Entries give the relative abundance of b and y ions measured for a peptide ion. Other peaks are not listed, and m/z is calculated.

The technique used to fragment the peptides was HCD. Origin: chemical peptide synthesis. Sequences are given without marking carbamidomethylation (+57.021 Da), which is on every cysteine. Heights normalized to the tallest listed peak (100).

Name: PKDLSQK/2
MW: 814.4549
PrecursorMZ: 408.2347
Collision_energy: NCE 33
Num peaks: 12
147.113 84 y1
226.155 29 b2
275.171 47 y2
341.182 15 b3
359.708 15 y6^2
362.203 29 y3
454.266 9 b4
475.287 29 y4
541.298 8 b5
590.314 100 y5
669.357 8 b6
718.409 78 y6

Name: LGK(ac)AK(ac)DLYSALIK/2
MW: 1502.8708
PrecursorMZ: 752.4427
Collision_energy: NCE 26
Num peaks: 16
147.113 21 y1
260.197 22 y2
373.281 14 y3
412.255 16 b4
487.271 17 b8^2
582.361 14 b5
622.848 13 b11^2
697.388 15 b6
807.497 34 y7
810.472 21 b7
922.524 52 y8
973.535 16 b8
1092.630 65 y9
1131.604 15 b10
1163.667 100 y10
1244.688 48 b11

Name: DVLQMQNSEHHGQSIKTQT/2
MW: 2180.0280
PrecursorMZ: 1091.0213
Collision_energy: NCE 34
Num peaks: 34
215.103 100 b2
248.124 12 y2
328.187 64 b3
349.172 12 y3
456.245 42 b4
477.267 66 y4
500.265 2 y9^2
587.286 19 b5
590.351 8 y5
677.383 11 y6
715.344 5 b6
733.853 1 y13^2
752.833 8 b13^2
796.350 9 b14^2
797.882 2 y14^2
805.441 2 y7
829.387 4 b7
852.892 5 b15^2
862.463 19 y8
916.419 4 b8
916.939 13 b16^2
927.432 6 y16^2
967.463 10 b17^2
983.974 7 y17^2
999.522 21 y9
1031.492 9 b18^2
1136.581 11 y10
1182.521 7 b10
1265.623 4 y11
1319.580 7 b11
1352.655 4 y12
1376.601 3 b12
1466.698 3 y13
1504.660 2 b13

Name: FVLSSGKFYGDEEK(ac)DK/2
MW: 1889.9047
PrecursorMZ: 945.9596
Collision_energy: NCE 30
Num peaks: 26
147.113 21 y1
247.144 92 b2
262.140 29 y2
360.228 19 b3
432.245 28 y3
447.260 6 b4
561.288 18 y4
679.317 13 y11^2
690.330 29 y5
719.409 5 b7
722.833 23 y12^2
766.349 52 y13^2
805.357 11 y6
822.891 100 y14^2
862.379 56 y7
866.477 24 b8
872.425 17 y15^2
1025.442 59 y8
1029.540 15 b9
1172.511 89 y9
1201.589 7 b11
1300.606 19 y10
1357.627 32 y11
1444.659 31 y12
1531.691 39 y13
1744.807 5 b15

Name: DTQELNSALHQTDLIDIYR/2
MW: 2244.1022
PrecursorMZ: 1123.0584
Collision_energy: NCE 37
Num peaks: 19
175.119 43 y1
217.082 9 b2
338.182 13 y2
345.140 29 b3
451.266 100 y3
474.183 55 b4
566.293 17 y4
587.267 8 b5
637.330 13 y10^2
679.377 9 y5
792.461 73 y6
907.488 16 y7
1008.536 40 y8
1136.595 56 y9
1273.654 79 y10
1386.738 40 y11
1457.775 16 y12
1544.807 13 y13
1658.850 32 y14

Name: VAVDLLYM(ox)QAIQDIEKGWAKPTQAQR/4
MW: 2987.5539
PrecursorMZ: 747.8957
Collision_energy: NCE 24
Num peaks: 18
171.113 59 b2
270.181 18 b3
385.208 18 b4
498.292 18 b5
611.376 18 b6
690.036 6 y18^3
700.374 24 y6
739.048 29 y19^3
793.402 100 y20^3
831.097 53 y21^3
868.792 29 y22^3
878.460 12 y15^2
907.134 65 y23^3
935.003 6 y16^2
940.157 65 y24^3
963.836 18 y25^3
970.521 6 y17^2
1034.550 12 y18^2

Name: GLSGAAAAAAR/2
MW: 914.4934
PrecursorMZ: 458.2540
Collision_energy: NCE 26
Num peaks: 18
171.113 36 b2
175.119 3 y1
246.156 4 y2
258.145 12 b3
301.174 2 y7^2
315.166 2 b4
317.193 10 y3
373.201 11 y9^2
386.203 10 b5
388.230 31 y4
457.241 6 b6
459.267 56 y5
528.278 2 b7
530.305 73 y6
599.315 1 b8
601.342 23 y7
658.363 46 y8
745.395 100 y9

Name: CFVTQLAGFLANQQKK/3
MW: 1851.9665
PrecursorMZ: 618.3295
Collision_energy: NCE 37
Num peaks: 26
147.113 17 y1
275.208 15 y2
308.106 93 b2
358.706 8 y6^2
403.266 17 y3
407.175 49 b3
415.248 11 y7^2
508.222 14 b4
517.293 18 y9^2
531.325 16 y4
552.812 16 y10^2
609.354 12 y11^2
636.281 28 b5
645.368 46 y5
673.383 5 y12^2
716.405 97 y6
723.907 14 y13^2
749.365 13 b6
773.441 5 y14^2
820.402 4 b7
829.489 62 y7
877.424 10 b8
976.557 32 y8
1033.579 100 y9
1104.616 82 y10
1217.700 35 y11